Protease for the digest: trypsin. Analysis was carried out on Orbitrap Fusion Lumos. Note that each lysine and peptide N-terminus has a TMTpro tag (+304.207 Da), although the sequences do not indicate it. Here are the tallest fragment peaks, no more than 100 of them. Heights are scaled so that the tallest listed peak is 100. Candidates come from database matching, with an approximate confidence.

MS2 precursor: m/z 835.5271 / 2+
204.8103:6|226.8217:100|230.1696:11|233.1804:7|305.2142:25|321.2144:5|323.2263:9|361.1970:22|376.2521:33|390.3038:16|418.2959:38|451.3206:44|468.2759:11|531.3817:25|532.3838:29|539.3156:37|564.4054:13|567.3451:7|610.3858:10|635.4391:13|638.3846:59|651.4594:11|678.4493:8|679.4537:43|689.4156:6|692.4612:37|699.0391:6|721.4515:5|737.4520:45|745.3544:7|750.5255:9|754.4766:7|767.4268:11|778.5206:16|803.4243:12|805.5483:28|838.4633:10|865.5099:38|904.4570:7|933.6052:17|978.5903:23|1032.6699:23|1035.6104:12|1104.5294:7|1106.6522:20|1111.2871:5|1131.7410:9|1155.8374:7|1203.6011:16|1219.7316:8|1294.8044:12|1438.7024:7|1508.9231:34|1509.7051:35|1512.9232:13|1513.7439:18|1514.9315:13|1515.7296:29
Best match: AYVVQLGALK
Probability correct: 0.99
Modifications: only the fixed ones | Monoisotopic mass: 1669.0424 Da | Error: -1.6 ppm | Explained intensity: 45% | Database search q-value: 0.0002 | Observed mass: 1669.040 Da | Stretches of unproven order: none
Peaks accounted for:
- 305.2142: cleaved tag
- 376.2521: b1
- 451.3206: y1
- 539.3156: b2
- 564.4054: y2
- 610.3858: a3
- 635.4391: y3
- 638.3846: b3
- 692.4612: y4
- 737.4520: b4
- 805.5483: y5
- 865.5099: b5
- 933.6052: y6
- 978.5903: b6
- 1032.6699: y7
- 1035.6104: b7
- 1106.6522: b8
- 1131.7410: y8
- 1219.7316: b9
- 1294.8044: y9